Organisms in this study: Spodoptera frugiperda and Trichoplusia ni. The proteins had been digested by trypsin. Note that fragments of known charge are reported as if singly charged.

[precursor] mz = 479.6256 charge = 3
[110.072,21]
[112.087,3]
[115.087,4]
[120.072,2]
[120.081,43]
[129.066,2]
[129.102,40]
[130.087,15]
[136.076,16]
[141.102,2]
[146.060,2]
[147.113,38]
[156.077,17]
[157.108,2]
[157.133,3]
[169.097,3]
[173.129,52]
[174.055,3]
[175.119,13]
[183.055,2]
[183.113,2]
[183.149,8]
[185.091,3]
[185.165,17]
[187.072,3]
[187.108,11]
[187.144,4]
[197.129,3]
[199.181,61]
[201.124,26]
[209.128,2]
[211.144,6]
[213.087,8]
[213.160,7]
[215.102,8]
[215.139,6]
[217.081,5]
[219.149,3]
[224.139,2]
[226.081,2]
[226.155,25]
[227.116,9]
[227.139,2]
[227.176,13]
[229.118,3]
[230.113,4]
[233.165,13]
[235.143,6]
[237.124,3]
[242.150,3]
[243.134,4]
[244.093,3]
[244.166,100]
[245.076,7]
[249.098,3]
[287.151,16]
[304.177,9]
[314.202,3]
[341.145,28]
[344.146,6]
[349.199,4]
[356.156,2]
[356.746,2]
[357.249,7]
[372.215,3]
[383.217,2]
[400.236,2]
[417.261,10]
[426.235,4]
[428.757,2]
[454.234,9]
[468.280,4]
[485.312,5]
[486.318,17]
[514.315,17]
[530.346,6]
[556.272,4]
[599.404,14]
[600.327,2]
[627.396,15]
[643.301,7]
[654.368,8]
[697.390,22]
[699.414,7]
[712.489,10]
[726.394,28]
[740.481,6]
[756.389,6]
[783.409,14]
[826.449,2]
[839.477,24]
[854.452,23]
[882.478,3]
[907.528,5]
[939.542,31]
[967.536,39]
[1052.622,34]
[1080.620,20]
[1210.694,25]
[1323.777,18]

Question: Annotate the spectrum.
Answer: {"244.17": "y2", "199.18": "a2", "120.08": "immonium F", "129.10": "y1-H2O", "147.11": "y1", "1052.62": "a9", "341.15": "internal PDQ", "226.16": "y2-H2O", "1210.69": "y10", "697.39": "y6", "1080.62": "b9", "1323.78": "y11", "514.32": "internal LFRP", "627.40": "b5", "130.09": "y1-NH3", "599.40": "a5", "227.18": "b2", "712.49": "a6", "417.26": "internal LFR", "357.25": "y3", "530.35": "b4", "740.48": "b6", "485.31": "y4", "907.53": "y8", "349.20": "y6++", "468.28": "y4-NH3", "112.09": "immonium R-NH3", "314.20": "b5++", "227.14": "y2-NH3"}

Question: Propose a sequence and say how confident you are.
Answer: ILFRPIPDQLPK
Match probability: 0.99
Next best: none

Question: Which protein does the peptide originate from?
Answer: Prohibitin (LOC118273084, A0A2H1WLF0, Spodoptera frugiperda), residues 94 to 105.

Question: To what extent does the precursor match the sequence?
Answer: The mass error is -0.1 ppm, as the calculated m/z is 479.6257.

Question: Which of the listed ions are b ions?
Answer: b2, b4, b5, b6 and b9.